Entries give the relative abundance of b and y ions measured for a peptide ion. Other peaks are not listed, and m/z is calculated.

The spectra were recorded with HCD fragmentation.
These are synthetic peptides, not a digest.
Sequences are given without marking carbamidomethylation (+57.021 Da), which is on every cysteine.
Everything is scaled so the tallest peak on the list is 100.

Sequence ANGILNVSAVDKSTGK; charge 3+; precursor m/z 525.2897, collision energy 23
147.113, 3 <y1>
186.087, 13 <b2>
243.109, 7 <b3>
356.193, 4 <b4>
446.740, 4 <y9^2>
496.275, 5 <y10^2>
520.309, 4 <y5>
553.296, 19 <y11^2>
609.838, 100 <y12^2>
635.336, 3 <y6>
666.380, 7 <y13^2>
694.891, 51 <y14^2>
714.378, 2 <b15^2>
734.404, 11 <y7>
751.912, 5 <y15^2>
805.441, 1 <y8>
892.473, 4 <y9>

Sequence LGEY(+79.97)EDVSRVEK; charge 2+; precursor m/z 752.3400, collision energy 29
147.113, 26 <y1>
171.113, 5 <b2>
276.155, 9 <y2>
300.155, 7 <b3>
375.224, 4 <y3>
531.325, 5 <y4>
543.185, 22 <b4>
565.232, 5 <b9^2>
602.766, 30 <y9^2>
618.357, 31 <y5>
667.287, 44 <y10^2>
672.228, 6 <b5>
679.287, 34 <b11^2>
695.798, 100 <y11^2>
717.425, 31 <y6>
787.255, 19 <b6>
832.452, 26 <y7>
961.495, 26 <y8>
1204.525, 19 <y9>
1228.525, 22 <b10>
1333.567, 7 <y10>
1357.567, 24 <b11>
1390.589, 7 <y11>

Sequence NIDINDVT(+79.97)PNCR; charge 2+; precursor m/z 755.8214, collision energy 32
175.119, 10 <y1>
228.134, 52 <b2>
343.161, 62 <b3>
456.245, 10 <b4>
546.245, 100 <y4>
727.259, 11 <y5>
826.328, 9 <y6>
941.355, 12 <y7>
1055.398, 25 <y8>
1283.509, 22 <y10>

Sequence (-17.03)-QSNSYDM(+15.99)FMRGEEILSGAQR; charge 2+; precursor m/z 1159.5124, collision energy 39
175.119, 100 <y1>
199.071, 9 <b2>
303.178, 12 <y2>
313.114, 26 <b3>
374.215, 10 <y3>
400.146, 64 <b4>
431.236, 25 <y4>
518.268, 38 <y5>
563.210, 13 <b5>
608.326, 20 <y11^2>
631.352, 32 <y6>
678.237, 45 <b6>
744.436, 34 <y7>
873.479, 23 <y8>
1002.521, 13 <y9>
1059.543, 70 <y10>

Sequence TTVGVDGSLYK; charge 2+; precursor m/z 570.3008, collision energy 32
147.113, 6 <y1>
203.103, 50 <b2>
284.160, 24 <y5^2>
302.171, 1 <b3>
310.176, 18 <y2>
359.193, 6 <b4>
391.208, 1 <y7^2>
423.260, 8 <y3>
469.253, 3 <y9^2>
510.292, 3 <y4>
567.314, 27 <y5>
682.341, 37 <y6>
781.409, 16 <y7>
838.430, 100 <y8>
937.499, 52 <y9>
1038.547, 2 <y10>

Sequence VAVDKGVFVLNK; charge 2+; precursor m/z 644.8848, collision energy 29
147.113, 35 <y1>
171.113, 100 <b2>
261.156, 85 <y2>
270.181, 15 <b3>
374.240, 42 <y3>
385.208, 27 <b4>
458.269, 8 <b9^2>
473.308, 17 <y4>
510.298, 37 <y9^2>
513.303, 17 <b5>
559.832, 71 <y10^2>
570.325, 17 <b6>
595.351, 69 <y11^2>
620.377, 25 <y5>
669.393, 19 <b7>
776.466, 65 <y7>
816.461, 27 <b8>
904.561, 23 <y8>
915.530, 37 <b9>
1019.588, 46 <y9>
1028.614, 27 <b10>
1118.657, 19 <y10>